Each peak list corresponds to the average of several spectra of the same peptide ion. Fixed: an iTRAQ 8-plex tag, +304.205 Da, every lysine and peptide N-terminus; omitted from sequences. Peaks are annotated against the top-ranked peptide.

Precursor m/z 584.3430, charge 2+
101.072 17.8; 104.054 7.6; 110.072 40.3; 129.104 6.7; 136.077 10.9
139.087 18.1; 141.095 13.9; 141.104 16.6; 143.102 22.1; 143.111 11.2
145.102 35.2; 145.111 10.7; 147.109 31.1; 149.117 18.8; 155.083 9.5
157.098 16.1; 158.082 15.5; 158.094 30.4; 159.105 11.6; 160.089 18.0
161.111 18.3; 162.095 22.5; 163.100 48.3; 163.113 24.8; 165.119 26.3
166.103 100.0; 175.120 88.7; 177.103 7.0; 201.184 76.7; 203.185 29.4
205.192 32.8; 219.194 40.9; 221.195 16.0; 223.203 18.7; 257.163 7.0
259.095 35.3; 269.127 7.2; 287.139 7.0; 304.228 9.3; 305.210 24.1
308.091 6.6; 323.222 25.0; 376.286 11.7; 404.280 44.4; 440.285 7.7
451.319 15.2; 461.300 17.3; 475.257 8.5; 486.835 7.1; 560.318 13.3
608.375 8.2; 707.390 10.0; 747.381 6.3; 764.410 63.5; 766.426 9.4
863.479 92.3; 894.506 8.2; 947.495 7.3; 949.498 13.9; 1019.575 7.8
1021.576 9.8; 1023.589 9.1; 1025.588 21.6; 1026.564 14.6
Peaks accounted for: 175.12: y1; 560.32: y5; 707.39: y6; 764.41: y7; 404.28: b1; 461.30: b2; 608.38: b3; 894.51: b6; 158.09: y1-NH3; 257.16: y2-NH3; 747.38: y7-NH3; 376.29: a1; 269.13: int GTQ-H2O; 287.14: int GTQ; 101.07: immonium Q; 305.21: cleaved tag
Likeliest peptide: VGFGTQVR
ID confidence: 99%
Could also be: none
Molecular formula: C45[13C]7H86N15[15N]O14 | Cleavages seen: 5 of 7 | From protein: NADH-quinone oxidoreductase subunit I (nuoI, P0AFD6) | Location: 8-15 | Protein's organism: Escherichia coli

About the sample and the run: Sample: Escherichia coli. Fragmentation by HCD.